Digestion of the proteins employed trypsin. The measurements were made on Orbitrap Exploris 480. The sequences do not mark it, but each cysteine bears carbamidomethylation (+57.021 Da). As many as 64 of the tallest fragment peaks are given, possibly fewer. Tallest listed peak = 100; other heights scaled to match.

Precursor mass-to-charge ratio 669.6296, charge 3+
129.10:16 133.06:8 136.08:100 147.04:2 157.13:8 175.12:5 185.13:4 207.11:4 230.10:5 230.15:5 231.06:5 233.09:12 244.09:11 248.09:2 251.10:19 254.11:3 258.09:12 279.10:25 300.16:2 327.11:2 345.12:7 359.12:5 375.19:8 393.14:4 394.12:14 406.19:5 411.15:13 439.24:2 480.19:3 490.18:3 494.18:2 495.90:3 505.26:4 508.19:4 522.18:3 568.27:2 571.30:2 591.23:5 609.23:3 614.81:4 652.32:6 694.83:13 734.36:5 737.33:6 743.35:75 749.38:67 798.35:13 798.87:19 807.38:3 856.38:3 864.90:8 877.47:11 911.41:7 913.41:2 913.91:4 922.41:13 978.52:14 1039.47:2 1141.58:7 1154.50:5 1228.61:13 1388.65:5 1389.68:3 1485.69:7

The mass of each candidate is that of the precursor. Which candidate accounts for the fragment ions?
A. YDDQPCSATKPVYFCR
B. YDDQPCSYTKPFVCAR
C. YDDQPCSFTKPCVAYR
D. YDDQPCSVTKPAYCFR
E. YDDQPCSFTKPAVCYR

Option B.

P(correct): 99%
Fragment matches: 136.08 [imm. Y], 175.12 [y1], 230.10 [PC-CO internal], 230.15 [TK internal], 231.06 [DD internal], 244.09 [DQ internal], 251.10 [a2], 258.09 [PC internal], 279.10 [b2], 327.11 [PCS-H2O internal], 345.12 [PCS internal], 359.12 [DDQ internal], 375.19 [y6²⁺], 394.12 [b3], 406.19 [y3], 439.24 [y7²⁺], 505.26 [y4], 508.19 [PCSY internal], 522.18 [b4], 571.30 [y9²⁺], 609.23 [PCSYT internal], 614.81 [y10²⁺], 652.32 [y5], 694.83 [y11²⁺], 737.33 [PCSYTK internal], 743.35 [y12²⁺], 749.38 [y6], 798.87 [y13-NH3²⁺], 807.38 [y13²⁺], 856.38 [y14-NH3²⁺], 864.90 [y14²⁺], 877.47 [y7], 913.41 [y15-H2O²⁺], 913.91 [y15-H2O²⁺ isotope], 922.41 [y15²⁺], 978.52 [y8], 1141.58 [y9], 1228.61 [y10], 1388.65 [y11], 1485.69 [y12]
Probably co-isolated: ALDQLDDTEYR [z=2] - 185.13 [b2], 300.16 [b3], 568.27 [y4], 911.41 [y7], 1039.47 [y8], 1154.50 [y9]